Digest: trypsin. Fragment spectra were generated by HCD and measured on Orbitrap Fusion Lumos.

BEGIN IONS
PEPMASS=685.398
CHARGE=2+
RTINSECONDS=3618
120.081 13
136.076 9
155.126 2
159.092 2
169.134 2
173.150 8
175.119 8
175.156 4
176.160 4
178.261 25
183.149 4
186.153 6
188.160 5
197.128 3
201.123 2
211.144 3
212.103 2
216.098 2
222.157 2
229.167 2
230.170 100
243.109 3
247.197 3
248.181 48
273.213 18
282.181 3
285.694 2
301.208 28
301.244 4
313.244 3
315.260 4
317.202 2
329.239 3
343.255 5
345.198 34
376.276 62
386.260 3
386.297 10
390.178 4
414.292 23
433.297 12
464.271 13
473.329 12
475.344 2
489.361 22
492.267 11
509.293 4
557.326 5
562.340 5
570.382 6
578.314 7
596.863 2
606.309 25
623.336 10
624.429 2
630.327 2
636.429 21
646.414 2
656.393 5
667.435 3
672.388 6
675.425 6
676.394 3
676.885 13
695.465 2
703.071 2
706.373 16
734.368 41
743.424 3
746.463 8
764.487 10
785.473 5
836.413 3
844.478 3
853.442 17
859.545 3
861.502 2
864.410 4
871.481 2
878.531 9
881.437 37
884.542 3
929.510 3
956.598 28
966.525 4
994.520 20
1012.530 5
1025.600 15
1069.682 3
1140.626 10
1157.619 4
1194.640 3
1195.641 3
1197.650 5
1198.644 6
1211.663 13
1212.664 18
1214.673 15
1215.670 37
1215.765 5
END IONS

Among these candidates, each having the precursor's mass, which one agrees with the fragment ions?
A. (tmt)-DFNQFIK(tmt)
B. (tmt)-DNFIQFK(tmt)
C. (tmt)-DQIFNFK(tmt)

Candidate A.

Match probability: 0.99
Identified fragments:
mz,ion
120.081,immonium F
230.170,tag ion
317.202,a1
345.198,b1
376.276,y1
390.178,int. FNQ
464.271,a2
489.361,y2
492.267,b2
578.314,a3
606.309,b3
636.429,y3
676.394,precursor-H2O 2+
676.885,precursor-NH3 2+
706.373,a4
734.368,b4
764.487,y4
853.442,a5
861.502,y5-NH3
864.410,b5-NH3
878.531,y5
881.437,b5
966.525,a6
994.520,b6
1025.600,y6